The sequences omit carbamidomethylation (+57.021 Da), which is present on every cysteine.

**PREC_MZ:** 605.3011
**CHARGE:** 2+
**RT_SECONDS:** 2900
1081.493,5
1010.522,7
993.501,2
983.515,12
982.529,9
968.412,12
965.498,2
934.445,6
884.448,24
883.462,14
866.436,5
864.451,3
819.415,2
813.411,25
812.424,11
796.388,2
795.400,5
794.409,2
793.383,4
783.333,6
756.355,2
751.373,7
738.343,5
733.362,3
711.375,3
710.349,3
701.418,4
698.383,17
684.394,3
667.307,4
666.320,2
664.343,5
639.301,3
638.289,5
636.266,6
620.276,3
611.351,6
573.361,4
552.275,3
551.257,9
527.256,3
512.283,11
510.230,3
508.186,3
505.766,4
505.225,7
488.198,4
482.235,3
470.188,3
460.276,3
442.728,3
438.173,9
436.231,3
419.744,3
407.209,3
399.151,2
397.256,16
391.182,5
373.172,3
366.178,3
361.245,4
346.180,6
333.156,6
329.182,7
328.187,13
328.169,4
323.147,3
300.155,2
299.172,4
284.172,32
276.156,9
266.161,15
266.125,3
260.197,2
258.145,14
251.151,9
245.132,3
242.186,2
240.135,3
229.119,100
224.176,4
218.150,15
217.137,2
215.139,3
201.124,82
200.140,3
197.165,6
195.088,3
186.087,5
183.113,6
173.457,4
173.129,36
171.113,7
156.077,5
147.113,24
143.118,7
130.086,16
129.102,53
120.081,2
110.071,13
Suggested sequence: KLGQFMNDEK - 0.90
Modifications: none
Monoisotopic mass: 1208.5860 Da
Backbone bonds with an ion: 8 of 9
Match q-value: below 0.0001
Protein: Alpha-1,4 glucan phosphorylase (glgP, D5RDL7)
Protein's organism: Fusobacterium nucleatum
Peak annotations:
120.08 imm F
129.10 y1-H2O
130.09 y1-NH3
147.11 y1
224.18 b2-H2O
242.19 b2
258.15 y2-H2O
276.16 y2
373.17 y3-H2O
391.18 y3
488.20 y4-NH3
505.23 y4
636.27 y5
783.33 y6
819.42 b7
934.45 b8
968.41 y8
1081.49 y9

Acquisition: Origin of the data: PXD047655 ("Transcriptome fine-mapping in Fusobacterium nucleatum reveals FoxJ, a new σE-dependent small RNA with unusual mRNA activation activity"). Sampled organism(s): Fusobacterium nucleatum subsp. nucleatum ATCC 23726. Sample conditions: strain: ATCC 23726; material: cells; genome: NZ_CP028109.1. Protease used: trypsin. The spectra come from Orbitrap Fusion, and fragmentation was by HCD.